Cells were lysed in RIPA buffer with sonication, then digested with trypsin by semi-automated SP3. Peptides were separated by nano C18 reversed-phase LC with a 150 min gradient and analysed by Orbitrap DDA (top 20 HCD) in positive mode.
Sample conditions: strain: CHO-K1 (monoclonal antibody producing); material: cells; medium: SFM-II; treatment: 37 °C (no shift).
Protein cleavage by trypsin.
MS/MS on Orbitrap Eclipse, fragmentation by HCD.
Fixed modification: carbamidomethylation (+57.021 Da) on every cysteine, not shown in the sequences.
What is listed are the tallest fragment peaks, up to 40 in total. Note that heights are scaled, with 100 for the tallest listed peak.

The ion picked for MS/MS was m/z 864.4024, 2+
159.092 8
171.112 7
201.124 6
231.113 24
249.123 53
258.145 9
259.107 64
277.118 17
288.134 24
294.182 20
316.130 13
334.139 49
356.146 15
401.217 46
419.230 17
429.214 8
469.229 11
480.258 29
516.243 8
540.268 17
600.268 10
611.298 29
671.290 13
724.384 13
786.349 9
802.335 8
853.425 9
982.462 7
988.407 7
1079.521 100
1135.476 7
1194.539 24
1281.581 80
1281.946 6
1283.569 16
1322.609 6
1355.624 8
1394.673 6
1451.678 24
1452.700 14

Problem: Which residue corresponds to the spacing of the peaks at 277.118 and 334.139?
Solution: Measured gap 57.021 versus residue mass 57.021: a match to glycine (G).

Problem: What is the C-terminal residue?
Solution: Lysine [K].

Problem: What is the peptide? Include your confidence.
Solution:
1) EFGISDPEEIMWFK (0.99)

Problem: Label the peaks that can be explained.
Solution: imm(W) 159.092, GI internal 171.112, IS internal 201.124, a(2) 249.123, GIS internal 258.145, b(2)-H2O 259.107, b(2) 277.118, y(2) 294.182, b(3)-H2O 316.130, b(3) 334.139, PEE internal 356.146, b(4)-H2O 429.214, PEEI internal 469.229, y(3) 480.258, b(5)-H2O 516.243, y(8)^2+ 540.268, PEEIM internal 600.268, y(4) 611.298, y(5) 724.384, PEEIMW internal 786.349, y(6) 853.425, y(7) 982.462, y(8) 1079.521, y(9) 1194.539, y(10) 1281.581, y(11) 1394.673, y(12) 1451.678

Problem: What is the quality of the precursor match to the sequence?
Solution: Against the calculated m/z of 864.4029, the error is -0.6 ppm.

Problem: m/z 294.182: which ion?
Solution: The peak at m/z 294.182 is assigned to y(2), which represents the last 2 residues (FK), charge 1+.

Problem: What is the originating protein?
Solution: Acyl-coenzyme A oxidase (Acox1, A0A8C2MAW5), residues 76 to 89.

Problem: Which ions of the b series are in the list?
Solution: b2 and b3.